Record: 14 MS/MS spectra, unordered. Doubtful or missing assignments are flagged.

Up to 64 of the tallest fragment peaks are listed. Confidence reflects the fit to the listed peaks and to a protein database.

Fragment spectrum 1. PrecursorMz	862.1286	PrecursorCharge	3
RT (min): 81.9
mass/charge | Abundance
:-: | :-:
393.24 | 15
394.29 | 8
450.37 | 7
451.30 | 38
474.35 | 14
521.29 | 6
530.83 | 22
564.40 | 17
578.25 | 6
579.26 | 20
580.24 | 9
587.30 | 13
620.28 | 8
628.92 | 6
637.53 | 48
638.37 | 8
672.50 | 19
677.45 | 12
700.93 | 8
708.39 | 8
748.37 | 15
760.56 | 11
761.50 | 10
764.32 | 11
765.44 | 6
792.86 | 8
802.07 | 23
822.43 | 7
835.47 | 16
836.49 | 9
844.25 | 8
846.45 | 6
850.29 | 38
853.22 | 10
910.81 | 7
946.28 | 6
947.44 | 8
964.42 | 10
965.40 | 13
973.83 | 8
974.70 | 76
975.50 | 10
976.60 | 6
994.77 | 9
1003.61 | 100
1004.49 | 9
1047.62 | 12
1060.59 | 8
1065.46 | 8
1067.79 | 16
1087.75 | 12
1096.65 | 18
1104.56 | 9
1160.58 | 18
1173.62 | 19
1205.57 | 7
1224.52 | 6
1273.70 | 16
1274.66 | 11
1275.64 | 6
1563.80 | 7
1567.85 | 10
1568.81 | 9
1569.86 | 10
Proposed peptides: no confident match
Measured neutral mass: 2583.364 Da

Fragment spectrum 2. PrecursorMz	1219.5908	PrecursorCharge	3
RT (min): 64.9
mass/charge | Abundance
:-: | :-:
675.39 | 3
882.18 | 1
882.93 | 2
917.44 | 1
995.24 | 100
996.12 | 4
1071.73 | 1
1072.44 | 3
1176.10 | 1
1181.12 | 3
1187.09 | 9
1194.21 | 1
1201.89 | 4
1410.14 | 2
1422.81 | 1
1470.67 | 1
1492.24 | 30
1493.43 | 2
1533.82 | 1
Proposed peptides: not identified
Measured neutral mass: 3655.751 Da

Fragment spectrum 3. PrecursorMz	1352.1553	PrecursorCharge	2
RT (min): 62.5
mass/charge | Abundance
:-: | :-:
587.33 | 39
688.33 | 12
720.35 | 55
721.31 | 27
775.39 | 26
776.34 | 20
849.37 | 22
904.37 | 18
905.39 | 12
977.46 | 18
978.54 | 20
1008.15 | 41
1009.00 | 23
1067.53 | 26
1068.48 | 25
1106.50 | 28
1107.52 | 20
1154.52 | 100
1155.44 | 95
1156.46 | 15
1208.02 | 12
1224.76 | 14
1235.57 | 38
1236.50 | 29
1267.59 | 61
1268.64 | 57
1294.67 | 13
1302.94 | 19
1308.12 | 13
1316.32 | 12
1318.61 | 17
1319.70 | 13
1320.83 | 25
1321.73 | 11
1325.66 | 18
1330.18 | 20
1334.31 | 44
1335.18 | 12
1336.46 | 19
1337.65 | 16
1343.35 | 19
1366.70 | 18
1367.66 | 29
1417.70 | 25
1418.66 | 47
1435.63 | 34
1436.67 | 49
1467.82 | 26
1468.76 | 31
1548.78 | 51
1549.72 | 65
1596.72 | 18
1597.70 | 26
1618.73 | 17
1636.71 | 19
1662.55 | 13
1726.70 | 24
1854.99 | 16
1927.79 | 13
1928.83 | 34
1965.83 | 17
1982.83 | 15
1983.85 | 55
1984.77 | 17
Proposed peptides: not identified
Measured neutral mass: 2702.296 Da

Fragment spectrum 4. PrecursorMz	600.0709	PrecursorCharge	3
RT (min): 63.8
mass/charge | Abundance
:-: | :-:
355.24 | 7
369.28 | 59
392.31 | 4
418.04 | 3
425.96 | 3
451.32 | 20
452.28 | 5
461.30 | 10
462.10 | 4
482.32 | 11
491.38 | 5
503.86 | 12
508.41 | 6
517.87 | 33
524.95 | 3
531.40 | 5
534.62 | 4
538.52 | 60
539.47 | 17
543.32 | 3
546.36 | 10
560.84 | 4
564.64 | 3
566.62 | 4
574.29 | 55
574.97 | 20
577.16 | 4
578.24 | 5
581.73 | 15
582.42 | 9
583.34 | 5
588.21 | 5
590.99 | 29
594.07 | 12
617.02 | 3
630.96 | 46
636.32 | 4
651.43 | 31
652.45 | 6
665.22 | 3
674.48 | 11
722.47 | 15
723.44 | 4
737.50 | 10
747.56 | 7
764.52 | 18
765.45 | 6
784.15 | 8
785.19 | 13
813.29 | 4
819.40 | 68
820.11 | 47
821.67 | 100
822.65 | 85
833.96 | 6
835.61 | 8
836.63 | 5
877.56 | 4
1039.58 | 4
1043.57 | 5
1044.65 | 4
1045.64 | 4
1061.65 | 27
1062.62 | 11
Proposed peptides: {"[TMTpro]-K[TMTpro]PSIILSK[TMTpro]": "very likely, 95%"}
Precursor mass error: -0.0 ppm
Cleavages seen: 6 of 7
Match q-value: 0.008
Measured neutral mass: 1797.191 Da
Residues whose order the peaks leave open: P2-S3
Ions assigned:
mz,ion
451.32,y1
538.52,y2
651.43,y3
764.52,y4
877.56,y5
1061.65,y7
531.40,y7++
737.50,b1
369.28,b1++
461.30,b3++
517.87,b4++
574.29,b5++
630.96,b6++
674.48,b7++
594.07,p-H2O+++
452.28,y1 M+1
539.47,y2 M+1
652.45,y3 M+1
765.45,y4 M+1
1062.62,y7 M+1

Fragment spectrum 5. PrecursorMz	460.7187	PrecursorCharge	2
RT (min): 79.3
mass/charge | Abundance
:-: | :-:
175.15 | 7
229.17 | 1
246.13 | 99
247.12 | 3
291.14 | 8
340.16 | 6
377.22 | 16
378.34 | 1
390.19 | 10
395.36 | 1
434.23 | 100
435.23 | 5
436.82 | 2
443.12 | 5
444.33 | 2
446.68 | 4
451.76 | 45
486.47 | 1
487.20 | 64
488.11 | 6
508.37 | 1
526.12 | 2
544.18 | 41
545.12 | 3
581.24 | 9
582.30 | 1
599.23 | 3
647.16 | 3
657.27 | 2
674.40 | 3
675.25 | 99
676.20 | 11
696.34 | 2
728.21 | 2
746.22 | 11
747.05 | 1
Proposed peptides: {"[Acetyl]-MGFPEAAR": "toss-up, 50%", "something unlisted": "toss-up, 50%"}
Measured neutral mass: 919.423 Da
Ions assigned:
mz,ion
175.15,y1
246.13,y2
675.25,b6
746.22,b7
657.27,b6-H2O
451.76,p-H2O++
676.20,b6 M+1
747.05,b7 M+1

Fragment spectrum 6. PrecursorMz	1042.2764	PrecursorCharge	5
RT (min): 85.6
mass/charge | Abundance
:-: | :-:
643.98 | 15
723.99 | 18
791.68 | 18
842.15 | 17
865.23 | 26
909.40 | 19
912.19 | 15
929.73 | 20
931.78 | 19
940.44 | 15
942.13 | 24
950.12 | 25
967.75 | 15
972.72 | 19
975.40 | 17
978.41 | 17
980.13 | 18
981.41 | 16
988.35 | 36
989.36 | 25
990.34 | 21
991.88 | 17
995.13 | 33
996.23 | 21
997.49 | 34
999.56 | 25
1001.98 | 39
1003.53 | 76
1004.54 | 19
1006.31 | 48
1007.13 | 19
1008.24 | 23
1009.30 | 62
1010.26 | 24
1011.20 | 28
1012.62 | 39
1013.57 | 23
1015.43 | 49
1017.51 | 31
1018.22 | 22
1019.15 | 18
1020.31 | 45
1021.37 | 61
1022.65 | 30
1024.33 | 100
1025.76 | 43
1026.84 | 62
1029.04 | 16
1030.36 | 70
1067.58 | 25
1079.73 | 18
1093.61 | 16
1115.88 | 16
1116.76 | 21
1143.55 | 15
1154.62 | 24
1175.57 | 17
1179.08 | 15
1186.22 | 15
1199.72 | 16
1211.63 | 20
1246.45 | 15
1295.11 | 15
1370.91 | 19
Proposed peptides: not identified
Measured neutral mass: 5206.346 Da

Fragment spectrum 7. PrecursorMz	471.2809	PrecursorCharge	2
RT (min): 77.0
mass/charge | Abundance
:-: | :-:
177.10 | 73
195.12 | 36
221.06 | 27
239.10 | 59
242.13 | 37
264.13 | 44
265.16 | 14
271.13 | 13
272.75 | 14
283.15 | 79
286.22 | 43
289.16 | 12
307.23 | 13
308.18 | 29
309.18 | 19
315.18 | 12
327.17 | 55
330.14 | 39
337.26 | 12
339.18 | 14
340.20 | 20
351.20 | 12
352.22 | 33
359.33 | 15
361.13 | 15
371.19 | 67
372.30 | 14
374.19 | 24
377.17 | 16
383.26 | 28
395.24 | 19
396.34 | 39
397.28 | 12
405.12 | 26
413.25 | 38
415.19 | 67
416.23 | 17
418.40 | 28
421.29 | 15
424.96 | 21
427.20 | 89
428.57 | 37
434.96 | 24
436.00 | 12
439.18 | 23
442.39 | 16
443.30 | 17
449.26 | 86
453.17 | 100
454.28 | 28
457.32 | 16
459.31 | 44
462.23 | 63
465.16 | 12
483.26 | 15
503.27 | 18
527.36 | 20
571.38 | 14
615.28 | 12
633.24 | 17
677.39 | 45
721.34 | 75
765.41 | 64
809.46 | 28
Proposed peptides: not identified
Measured neutral mass: 940.547 Da

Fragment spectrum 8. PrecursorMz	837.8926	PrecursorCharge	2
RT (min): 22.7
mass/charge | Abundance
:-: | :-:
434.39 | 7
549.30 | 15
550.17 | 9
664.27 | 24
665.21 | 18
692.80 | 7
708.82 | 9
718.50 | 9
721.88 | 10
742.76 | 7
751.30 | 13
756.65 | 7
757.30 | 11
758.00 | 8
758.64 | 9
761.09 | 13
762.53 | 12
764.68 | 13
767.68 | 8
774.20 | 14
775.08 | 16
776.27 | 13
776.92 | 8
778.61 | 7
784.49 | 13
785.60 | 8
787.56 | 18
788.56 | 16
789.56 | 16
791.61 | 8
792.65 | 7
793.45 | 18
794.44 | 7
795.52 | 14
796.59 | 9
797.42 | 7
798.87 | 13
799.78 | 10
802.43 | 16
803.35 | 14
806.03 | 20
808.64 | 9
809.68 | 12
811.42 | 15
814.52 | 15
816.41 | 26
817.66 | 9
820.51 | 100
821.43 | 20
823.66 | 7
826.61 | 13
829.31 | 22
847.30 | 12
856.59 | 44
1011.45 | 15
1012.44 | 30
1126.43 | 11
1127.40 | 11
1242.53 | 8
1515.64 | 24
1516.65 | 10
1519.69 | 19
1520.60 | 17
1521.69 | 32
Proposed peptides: {"[TMTpro]-EDDSSASTSQSTR": "long shot, 30%", "something unlisted": "likely, 70%"}
Measured neutral mass: 1673.771 Da
Ions assigned:
mz,ion
1011.45,y10
1126.43,y11
434.39,b1
549.30,b2
664.27,b3
751.30,b4
820.51,b5-H2O or y8-NH3

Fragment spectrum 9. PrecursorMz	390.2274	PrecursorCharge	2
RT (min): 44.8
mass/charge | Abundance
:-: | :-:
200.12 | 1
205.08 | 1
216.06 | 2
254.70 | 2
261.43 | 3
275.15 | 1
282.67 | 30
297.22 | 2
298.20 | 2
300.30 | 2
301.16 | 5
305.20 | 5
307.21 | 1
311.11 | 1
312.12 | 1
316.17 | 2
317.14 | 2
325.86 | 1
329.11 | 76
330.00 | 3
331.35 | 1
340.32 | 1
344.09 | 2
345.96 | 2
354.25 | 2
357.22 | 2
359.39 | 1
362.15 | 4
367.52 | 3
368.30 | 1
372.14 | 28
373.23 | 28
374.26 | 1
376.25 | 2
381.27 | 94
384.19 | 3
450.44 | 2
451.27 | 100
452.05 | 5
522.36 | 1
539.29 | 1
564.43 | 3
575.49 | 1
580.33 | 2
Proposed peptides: not identified
Measured neutral mass: 778.440 Da

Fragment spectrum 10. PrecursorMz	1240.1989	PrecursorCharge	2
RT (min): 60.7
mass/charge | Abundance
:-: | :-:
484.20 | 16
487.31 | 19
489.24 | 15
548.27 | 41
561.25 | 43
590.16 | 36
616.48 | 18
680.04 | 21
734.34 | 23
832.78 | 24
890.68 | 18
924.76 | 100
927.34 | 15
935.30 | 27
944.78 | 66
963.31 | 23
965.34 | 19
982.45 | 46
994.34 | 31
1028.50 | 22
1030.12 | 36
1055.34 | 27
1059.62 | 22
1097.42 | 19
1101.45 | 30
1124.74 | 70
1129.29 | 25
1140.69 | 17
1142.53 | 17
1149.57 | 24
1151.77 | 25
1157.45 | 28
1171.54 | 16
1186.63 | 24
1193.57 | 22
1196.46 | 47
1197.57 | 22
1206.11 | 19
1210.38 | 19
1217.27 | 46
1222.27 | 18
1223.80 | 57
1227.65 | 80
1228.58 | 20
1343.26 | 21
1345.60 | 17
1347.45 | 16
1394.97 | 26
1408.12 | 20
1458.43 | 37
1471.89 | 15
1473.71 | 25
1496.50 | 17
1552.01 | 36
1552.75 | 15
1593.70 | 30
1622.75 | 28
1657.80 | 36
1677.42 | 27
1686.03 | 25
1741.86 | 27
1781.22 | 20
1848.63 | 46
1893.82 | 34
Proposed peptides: no reliable match
Measured neutral mass: 2478.383 Da

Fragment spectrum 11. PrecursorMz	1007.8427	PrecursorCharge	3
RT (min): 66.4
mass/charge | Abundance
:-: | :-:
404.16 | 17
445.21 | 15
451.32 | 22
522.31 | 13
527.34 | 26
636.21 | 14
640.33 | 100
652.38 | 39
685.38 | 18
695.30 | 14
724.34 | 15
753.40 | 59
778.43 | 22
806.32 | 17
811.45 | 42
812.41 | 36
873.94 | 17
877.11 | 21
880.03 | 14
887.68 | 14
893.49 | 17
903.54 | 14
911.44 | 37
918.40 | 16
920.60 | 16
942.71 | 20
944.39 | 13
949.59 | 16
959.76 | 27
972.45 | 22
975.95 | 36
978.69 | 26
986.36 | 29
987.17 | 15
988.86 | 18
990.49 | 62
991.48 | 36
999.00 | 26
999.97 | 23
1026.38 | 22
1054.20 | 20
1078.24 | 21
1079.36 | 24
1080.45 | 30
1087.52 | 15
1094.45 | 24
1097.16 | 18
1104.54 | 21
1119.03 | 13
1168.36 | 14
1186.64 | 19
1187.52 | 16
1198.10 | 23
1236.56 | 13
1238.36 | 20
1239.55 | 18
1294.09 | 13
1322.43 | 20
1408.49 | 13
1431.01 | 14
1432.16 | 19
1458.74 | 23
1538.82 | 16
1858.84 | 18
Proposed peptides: none found
Measured neutral mass: 3020.506 Da

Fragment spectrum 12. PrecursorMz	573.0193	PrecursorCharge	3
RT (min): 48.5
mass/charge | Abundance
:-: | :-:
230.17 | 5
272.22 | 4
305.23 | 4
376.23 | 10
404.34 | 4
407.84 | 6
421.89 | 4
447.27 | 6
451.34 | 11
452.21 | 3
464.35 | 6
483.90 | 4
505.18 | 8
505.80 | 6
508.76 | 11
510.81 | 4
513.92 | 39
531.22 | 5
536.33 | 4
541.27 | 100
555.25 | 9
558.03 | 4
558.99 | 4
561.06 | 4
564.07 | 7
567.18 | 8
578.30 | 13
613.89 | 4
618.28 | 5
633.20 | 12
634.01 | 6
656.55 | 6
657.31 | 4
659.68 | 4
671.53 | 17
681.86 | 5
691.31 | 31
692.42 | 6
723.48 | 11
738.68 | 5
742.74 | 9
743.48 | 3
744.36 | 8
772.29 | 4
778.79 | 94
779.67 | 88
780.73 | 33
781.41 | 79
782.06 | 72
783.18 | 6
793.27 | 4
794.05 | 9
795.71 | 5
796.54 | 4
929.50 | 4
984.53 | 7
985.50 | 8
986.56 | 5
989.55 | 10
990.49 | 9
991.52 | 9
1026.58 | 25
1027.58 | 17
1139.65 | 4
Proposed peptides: {"[TMTpro]-AAMIPPK[TMTpro]QPR": "very likely, 95%"}
Precursor mass error: -0.3 ppm
Cleavages seen: 6 of 9
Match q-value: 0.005
Measured neutral mass: 1716.036 Da
Residues whose order the peaks leave open: P6-Q8, P9-R10
Ions assigned:
mz,ion
272.22,y2
929.50,y5
1026.58,y6
513.92,y6++
1139.65,y7
671.53,y9++
376.23,b1
447.27,b2
578.30,b3
691.31,b4
723.48,b8++
692.42,b4 M+1
1027.58,y6 M+1

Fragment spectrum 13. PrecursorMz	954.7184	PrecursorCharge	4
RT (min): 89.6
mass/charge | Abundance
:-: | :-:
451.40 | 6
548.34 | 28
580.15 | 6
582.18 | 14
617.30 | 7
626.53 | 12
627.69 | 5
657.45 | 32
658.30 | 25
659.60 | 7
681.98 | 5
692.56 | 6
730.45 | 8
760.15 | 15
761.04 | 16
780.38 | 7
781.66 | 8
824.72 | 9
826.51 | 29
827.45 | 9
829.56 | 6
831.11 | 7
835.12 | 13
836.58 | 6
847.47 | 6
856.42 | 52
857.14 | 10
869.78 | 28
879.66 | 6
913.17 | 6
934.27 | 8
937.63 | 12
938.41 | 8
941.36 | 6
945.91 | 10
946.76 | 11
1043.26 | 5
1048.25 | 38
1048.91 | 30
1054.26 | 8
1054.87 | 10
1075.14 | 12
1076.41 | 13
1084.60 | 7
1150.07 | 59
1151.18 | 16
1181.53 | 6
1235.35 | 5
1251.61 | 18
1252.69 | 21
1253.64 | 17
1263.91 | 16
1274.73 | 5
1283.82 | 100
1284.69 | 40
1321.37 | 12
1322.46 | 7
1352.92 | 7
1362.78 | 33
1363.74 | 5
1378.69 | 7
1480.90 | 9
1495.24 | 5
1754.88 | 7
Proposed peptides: {"[TMTpro]-ALGALVDSC[Methylthio]APGLC[Methylthio]PDWDSWDASK[TMTpro]PVTNAR": "very likely, 85%", "something unlisted": "long shot, 15%"}
Precursor mass error: +0.2 ppm
Cleavages seen: 9 of 29
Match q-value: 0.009
Measured neutral mass: 3814.844 Da
Residues whose order the peaks leave open: A1-A4, D7-C9, P11-L13, P15-W20, D21-K24, P25-R30
Ions assigned:
mz,ion
657.45,y6
1362.78,y10
681.98,y10++
1075.14,y16++
879.66,y21+++
617.30,b4
730.45,b5
829.56,b6
1251.61,b10
626.53,b10++
760.15,b13++
1363.74,y10 M+1

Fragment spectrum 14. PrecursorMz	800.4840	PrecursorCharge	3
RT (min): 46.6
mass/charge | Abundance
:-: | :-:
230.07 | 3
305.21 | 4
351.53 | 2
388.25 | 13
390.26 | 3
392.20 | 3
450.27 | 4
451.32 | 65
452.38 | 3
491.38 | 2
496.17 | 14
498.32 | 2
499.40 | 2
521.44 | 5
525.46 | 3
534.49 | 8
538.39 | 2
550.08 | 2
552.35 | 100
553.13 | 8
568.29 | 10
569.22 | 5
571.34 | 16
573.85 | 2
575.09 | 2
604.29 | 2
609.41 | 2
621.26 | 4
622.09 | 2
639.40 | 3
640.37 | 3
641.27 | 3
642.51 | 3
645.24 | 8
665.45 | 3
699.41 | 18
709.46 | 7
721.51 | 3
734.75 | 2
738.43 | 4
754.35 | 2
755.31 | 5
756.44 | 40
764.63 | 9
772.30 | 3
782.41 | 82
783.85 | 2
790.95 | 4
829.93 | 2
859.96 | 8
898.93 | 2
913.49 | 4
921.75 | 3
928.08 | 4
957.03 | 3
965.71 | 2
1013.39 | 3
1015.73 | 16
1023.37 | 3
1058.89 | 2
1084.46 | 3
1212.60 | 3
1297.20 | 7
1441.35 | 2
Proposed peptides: unknown
Measured neutral mass: 2398.430 Da

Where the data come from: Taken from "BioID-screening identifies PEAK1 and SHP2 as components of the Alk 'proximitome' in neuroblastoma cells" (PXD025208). The material is from Homo sapiens. Recorded for this sample: strain: neuroblastoma cell line expressing inducible ALK-BirA*; material: cells; extract: streptavidin pull-down of biotinylated proteins. Digested with trypsin. Which instrument and fragmentation? Orbitrap Fusion Lumos and CID. The fragment scans are low resolution (about ±0.5 m/z).